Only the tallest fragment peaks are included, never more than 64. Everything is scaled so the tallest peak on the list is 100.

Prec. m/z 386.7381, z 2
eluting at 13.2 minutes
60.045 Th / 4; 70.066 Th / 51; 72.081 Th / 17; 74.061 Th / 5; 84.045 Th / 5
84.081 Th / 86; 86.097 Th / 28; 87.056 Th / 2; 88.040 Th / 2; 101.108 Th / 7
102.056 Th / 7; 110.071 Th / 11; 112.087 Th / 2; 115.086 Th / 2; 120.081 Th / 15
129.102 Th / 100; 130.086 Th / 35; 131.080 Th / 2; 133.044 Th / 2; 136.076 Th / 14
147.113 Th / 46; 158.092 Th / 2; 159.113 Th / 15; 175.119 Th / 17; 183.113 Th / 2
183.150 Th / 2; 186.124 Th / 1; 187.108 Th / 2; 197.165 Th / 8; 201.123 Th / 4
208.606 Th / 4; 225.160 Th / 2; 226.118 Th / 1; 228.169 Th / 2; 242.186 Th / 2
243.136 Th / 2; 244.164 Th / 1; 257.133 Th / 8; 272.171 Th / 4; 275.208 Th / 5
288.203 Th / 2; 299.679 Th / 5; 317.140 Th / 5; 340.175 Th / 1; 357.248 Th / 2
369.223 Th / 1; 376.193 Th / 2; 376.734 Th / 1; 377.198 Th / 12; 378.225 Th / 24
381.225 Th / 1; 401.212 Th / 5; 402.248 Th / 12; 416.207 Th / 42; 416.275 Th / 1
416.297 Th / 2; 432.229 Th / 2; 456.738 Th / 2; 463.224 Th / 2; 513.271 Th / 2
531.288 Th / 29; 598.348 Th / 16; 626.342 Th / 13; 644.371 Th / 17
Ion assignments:
y(1)	175.12
y(2)	288.20
y(4)	402.25
y(5)	531.29
y(6)	644.37
b(2)	242.19
b(5)++	243.14
b(6)	598.35
b(6)++	299.68
y(1)-NH3	158.09
y(5)-H2O	513.27
b(2)-NH3	225.16
a(1)	101.11
p-NH3++	378.23
imm E-H2O	84.05
imm K-NH3	84.08
imm L/I	86.10
imm E	102.06
imm R-NH3	112.09
What it could be:
  KLEGGLR - strong, 95%
Chemical formula: C33H61N11O10
Monoisotopic mass: 771.4603 Da
Error: +1.8 ppm
Intensity explained: 37%
Cleavages seen: 5 of 6

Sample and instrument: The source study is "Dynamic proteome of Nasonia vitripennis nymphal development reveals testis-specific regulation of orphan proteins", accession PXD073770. Material from Nasonia vitripennis was analysed. Protein digestion was performed with trypsin. Tandem mass spectra were obtained on Q Exactive HF.